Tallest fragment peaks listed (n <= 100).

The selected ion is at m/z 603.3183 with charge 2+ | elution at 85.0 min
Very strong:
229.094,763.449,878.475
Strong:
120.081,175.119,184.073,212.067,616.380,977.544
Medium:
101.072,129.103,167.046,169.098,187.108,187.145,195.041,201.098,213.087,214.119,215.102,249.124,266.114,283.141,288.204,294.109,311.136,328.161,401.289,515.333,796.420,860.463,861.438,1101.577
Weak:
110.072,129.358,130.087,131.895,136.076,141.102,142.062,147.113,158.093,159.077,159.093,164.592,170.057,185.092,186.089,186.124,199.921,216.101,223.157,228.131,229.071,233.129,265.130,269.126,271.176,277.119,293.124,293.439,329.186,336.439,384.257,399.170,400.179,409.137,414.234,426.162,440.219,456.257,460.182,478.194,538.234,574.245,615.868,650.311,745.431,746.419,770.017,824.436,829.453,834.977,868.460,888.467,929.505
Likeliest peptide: NNVDFTNIIR, probability 99%
Chemical formula: C52H84N16O17
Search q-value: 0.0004
Observed mass: 1204.622 Da
Specificity: one end was not made by the enzyme
Identified fragments: [(878.48, "y7"), (229.09, "b2"), (763.45, "y6"), (977.54, "y8"), (616.38, "y5"), (212.07, "b2-NH3"), (175.12, "y1"), (120.08, "immonium F"), (515.33, "y4"), (328.16, "b3"), (187.11, "internal VD-CO"), (215.10, "internal VD"), (311.14, "b3-NH3"), (288.20, "y2"), (214.12, "internal NV"), (249.12, "internal FT"), (401.29, "y3"), (860.46, "y7-H2O"), (201.10, "a2"), (186.12, "internal NV-CO"), (158.09, "y1-NH3"), (426.16, "b4-NH3"), (745.43, "y6-H2O"), (478.19, "internal DFTN"), (271.18, "y2-NH3"), (746.42, "y6-NH3"), (384.26, "y3-NH3")]

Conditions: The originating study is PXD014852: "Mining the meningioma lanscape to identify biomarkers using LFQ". The sample originates from Homo sapiens. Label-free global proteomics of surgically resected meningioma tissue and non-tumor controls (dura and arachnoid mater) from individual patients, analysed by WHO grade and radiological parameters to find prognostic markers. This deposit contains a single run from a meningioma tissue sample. Sample details: material: brain tumor tissue; clinical group: meningioma. Enzyme: trypsin. Instrument: Q Exactive (fragmentation by HCD).